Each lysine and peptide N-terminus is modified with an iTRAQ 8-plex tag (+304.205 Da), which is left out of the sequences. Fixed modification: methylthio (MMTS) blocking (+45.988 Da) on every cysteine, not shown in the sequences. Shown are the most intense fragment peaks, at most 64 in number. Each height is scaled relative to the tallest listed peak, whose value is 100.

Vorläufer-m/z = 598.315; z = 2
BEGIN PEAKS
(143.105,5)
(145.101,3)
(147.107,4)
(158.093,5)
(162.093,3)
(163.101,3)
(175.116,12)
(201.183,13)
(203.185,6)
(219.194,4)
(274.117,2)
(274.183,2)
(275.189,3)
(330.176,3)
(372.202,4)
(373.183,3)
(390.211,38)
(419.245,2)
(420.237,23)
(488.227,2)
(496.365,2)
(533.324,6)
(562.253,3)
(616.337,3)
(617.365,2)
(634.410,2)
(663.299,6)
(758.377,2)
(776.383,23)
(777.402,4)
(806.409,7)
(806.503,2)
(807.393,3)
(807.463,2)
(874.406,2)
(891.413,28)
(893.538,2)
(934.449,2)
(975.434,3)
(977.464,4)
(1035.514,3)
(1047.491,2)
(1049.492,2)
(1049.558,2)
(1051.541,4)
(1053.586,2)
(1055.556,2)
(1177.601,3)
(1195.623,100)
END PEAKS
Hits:
#1 DLTGDQSR (prob. 95%)
Modified residues: only the fixed ones | Theoretical neutral mass: 1194.6147 Da | Intensity explained: 36% | Precursor neutral mass: 1194.615 Da
Fragment matches:
158.093	y1-17
175.116	y1
372.202	y3-18
373.183	y3-17
390.211	y3
420.237	b1
533.324	b2
562.253	y5
663.299	y6
758.377	y7-18
776.383	y7
806.409	b5

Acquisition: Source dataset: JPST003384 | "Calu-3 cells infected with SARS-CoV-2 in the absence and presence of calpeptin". The biological material was derived from Homo sapiens. Sample details: strain: Calu-3; material: cells. Enzyme: trypsin. The mass spectrometer was TripleTOF 5600.